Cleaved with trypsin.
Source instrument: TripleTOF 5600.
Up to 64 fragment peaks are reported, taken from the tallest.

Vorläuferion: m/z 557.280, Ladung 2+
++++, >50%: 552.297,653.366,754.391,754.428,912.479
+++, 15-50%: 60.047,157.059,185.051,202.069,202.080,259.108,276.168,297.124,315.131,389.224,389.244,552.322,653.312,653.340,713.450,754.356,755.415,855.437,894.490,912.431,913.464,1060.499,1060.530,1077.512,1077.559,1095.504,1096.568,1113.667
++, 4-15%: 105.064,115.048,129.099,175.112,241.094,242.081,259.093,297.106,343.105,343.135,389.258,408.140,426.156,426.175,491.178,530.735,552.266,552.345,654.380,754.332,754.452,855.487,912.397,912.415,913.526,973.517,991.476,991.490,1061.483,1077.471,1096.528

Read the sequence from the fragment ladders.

With a charge of 2+, the precursor at m/z 557.280 amounts to 1112.545 Da as a neutral molecule.

From a start of water plus a proton (19.018), the y ions read from the C-terminal end:
y1 175.112: +156.094 = R
y2 276.168: +101.056 = T
y3 389.244: +113.076 = L/I
y4 552.322: +163.078 = Y
y5 653.366: +101.044 = T
y? 912.479: +259.113 = a gap that could be C + R, or M + Q
The last y ion falls 201.07 short of MH+, which corresponds to a gap that could be N + S

b ladder, starting at 1.007 for a proton, read from the N-terminus:
b2 202.080: +201.073 = a gap that could be N + S
b3 259.108: +57.028 = G

From b 259.108, y 653.366 and the neutral mass: 202.09 = a gap that could be A + M, or C + V, or T + T

These singly charged ions give only part of the sequence: (201.073 Da)G(202.09 Da)TYLTR. Read L as L or I.

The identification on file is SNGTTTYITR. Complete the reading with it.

201.073 = SN (calculated 201.075)
202.09 = TT (calculated 202.095)
Its calculated mass is 1112.546 Da, and the precursor gives 1112.545.

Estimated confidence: 99%
Peak labels: 175.112 y(1); 276.168 y(2); 389.244 y(3); 552.322 y(4); 653.366 y(5); 754.391 y(6); 855.437 y(7); 912.479 y(8); 202.080 b(2); 259.108 b(3); 894.490 y(8)-H2O; 185.051 b(2)-NH3; 241.094 b(3)-H2O; 242.081 b(3)-NH3; 343.135 b(4)-NH3; 654.380 y(5) iso1